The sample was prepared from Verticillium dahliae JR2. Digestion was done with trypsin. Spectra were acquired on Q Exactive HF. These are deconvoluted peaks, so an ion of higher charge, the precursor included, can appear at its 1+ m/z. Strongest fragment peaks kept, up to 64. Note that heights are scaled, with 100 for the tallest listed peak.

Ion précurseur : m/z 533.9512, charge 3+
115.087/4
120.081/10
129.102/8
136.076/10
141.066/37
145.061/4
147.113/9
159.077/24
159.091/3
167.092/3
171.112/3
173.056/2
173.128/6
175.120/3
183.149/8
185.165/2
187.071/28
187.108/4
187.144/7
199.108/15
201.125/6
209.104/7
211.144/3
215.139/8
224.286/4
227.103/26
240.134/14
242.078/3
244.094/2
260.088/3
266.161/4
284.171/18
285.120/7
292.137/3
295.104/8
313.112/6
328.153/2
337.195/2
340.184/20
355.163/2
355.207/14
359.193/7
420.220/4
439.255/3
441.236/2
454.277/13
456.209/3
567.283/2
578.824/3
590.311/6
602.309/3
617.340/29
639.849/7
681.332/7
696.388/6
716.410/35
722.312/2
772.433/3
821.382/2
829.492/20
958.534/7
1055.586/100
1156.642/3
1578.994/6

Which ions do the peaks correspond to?
147.113  y1 +K
284.171  y2 +H
355.207  y3 +A
454.277  y4 +V
617.340  y5 +Y
716.410  y6 +V
829.492  y7 +I
958.534  y8 +E
1055.586  y9 +P
1156.642  y10 +T
578.824  y10²⁺
187.071  b2 +AD
244.094  b3 +G
129.102  y1-H2O
266.161  y2-H2O
337.195  y3-H2O
313.112  b4-H2O
159.077  a2
145.061  int(GS)
171.112  int(VA)
173.056  int(DG)
173.128  int(SL-CO)
187.144  int(LT-CO)
199.108  int(TP)
201.125  int(SL)
209.104  int(AH)
215.139  int(LT)
227.103  int(PE)
242.078  int(DGS-H2O)
260.088  int(DGS)
340.184  int(PEI)
359.193  int(GSLT)
439.255  int(PEIV)
441.236  int(LTPE)
136.076  immonium Y

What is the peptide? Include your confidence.
ADGSLTPEIVYVAHK
Certainty: firm, 99%
Other candidates: none close

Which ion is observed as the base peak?
At m/z 1055.586: y9, corresponding to the last 9 residues (PEIVYVAHK), charge 1+.

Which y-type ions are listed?
y1, y2, y3, y4, y5, y6, y7, y8, y9 and y10.

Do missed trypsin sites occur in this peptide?
None.

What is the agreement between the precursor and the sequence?
The theoretical m/z is 533.9508, which gives an error of +0.8 ppm.